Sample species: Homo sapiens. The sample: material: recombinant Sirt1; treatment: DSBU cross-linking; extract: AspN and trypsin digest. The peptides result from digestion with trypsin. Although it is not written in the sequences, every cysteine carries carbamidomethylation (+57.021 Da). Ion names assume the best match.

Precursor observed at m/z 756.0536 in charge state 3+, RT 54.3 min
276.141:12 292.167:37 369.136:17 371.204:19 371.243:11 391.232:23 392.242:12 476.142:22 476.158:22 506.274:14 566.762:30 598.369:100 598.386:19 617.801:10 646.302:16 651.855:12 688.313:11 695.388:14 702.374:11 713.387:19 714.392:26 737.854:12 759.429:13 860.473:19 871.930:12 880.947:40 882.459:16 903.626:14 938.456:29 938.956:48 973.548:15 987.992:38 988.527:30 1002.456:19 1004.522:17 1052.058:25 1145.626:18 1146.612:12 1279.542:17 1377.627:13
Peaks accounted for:
371.243	y3 +VPR
598.369	y5 +QV
713.387	y6 +N(deam)
860.473	y7 +F
973.548	y8 +I
880.947	y15++
938.456	y16++ +D
987.992	y17++ +V
292.167	b2 +YK
391.232	b3 +V
871.930	y15-H2O++
938.956	y16++ M+1
Interpretation: YKVDCEAVRGDIFN(deam)QVVPR
Chance of being right: 90%
Next best: none close
Elemental formula: C99H156N28O31S; Calculated monoisotopic mass: 2265.1212 Da; Error: +7.8 ppm; Cleavages seen: 8 of 18; From protein: NAD-dependent protein deacetylase sirtuin-1 (SIRT1, Q96EB6); Residues: 376-394; Taxon: Homo sapiens